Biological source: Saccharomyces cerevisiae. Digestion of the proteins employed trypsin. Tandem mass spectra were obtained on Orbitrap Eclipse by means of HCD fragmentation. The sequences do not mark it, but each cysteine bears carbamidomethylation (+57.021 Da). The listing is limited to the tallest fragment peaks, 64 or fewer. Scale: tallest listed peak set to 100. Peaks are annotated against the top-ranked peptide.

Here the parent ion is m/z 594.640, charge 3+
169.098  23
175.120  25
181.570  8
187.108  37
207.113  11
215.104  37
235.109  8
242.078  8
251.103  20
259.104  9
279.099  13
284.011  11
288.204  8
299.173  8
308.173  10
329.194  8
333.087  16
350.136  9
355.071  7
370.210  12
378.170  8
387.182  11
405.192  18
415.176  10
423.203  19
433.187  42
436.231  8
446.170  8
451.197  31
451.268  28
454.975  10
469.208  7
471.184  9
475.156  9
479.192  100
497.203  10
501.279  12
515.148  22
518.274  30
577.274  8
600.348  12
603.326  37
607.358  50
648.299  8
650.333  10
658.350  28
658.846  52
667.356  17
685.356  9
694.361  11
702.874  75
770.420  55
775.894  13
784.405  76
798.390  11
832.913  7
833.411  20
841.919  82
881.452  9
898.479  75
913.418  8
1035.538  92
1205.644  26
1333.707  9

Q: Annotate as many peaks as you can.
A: 175.120 = y1 +R, 288.204 = y2 +I, 451.268 = y3 +Y, 607.358 = y5 +GV, 770.420 = y6 +Y, 898.479 = y7 +Q, 1035.538 = y8 +H, 518.274 = y8^2, 1205.644 = y9 +K[+42.0106], 603.326 = y9^2, 1333.707 = y10 +Q, 667.356 = y10^2, 702.874 = y11^2 +A, 784.405 = y12^2 +Y, 841.919 = y13^2 +D, 215.104 = b2 +VD, 378.170 = b3 +Y, 881.452 = y7-17, 658.846 = y10-17^2, 694.361 = y11-17^2, 775.894 = y12-17^2, 832.913 = y13-18^2, 833.411 = y13-17^2, 187.108 = a2, 207.113 = int(YA-28), 235.109 = int(YA), 251.103 = int(DY-28), 279.099 = int(DY), 299.173 = int(QK[+42.0106]), 308.173 = int(K[+42.0106]H), 350.136 = int(DYA), 370.210 = int(AQK[+42.0106]), 436.231 = int(QK[+42.0106]H)

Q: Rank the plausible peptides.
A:
#1 VDYAQK[+42.0106]HQYGVYIR: 99%

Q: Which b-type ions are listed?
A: b2 and b3.

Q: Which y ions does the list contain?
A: y1, y2, y3, y5, y6, y7, y8, y9, y10, y11, y12 and y13.